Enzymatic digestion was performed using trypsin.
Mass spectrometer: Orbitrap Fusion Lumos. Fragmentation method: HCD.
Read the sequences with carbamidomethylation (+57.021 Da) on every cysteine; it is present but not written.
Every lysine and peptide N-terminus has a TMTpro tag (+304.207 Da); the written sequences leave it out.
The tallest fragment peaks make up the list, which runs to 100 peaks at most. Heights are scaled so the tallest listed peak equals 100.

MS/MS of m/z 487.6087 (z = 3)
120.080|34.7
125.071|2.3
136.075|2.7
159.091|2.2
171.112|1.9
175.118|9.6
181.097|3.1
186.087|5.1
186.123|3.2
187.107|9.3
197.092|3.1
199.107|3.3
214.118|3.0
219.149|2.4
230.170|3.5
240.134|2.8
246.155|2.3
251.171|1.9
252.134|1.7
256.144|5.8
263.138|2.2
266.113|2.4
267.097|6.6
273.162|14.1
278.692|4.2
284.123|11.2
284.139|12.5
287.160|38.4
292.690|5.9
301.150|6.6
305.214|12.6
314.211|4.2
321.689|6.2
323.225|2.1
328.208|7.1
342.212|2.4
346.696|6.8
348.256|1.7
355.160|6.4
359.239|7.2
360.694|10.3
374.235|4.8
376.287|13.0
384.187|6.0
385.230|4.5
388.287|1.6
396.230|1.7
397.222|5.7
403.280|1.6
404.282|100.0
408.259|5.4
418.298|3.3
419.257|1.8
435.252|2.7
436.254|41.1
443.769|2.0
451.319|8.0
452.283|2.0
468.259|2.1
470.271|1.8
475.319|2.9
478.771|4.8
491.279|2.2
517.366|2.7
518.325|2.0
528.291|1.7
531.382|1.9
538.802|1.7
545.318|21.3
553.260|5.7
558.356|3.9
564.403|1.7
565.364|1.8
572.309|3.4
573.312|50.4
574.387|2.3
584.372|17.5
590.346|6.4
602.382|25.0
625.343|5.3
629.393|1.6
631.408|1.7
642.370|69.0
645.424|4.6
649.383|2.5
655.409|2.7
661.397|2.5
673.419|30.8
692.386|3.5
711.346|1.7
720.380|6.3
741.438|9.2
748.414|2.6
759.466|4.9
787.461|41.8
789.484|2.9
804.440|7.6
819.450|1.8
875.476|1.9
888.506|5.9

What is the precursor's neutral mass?
That works out to 1459.804 Da: (m/z − 1.00728) × 3.

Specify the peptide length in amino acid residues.
9 amino acid residues.

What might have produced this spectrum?
MHFVPWLAR (firm, 99%)

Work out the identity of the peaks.
  642.370 y5
  573.312 b2
  436.254 b1
  287.160 b2++
  120.080 imm(F)
  545.318 y4
  273.162 y4++
  305.214 whole tag
  284.139 internal-PW
  360.694 b3++
  175.118 y1
  741.438 y6
  359.239 y3
  720.380 b3
  321.689 y5++
  888.506 y7
  256.144 internal-PW-CO
  397.222 internal-PWL
  408.259 a1
  625.343 y5-NH3
  692.386 a3
  342.212 y3-NH3
  246.155 y2
  159.091 imm(W)
  468.259 internal-PWLA
  819.450 b4
  528.291 y4-NH3

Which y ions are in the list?
y1, y2, y3, y4, y5, y6 and y7.

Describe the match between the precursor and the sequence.
The calculated m/z equals 487.6100; accordingly, the error equals -2.8 ppm.

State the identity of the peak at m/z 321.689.
m/z 321.689 is y5++: the last 5 residues (PWLAR), charge 2+.

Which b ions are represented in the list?
b1, b2, b3 and b4.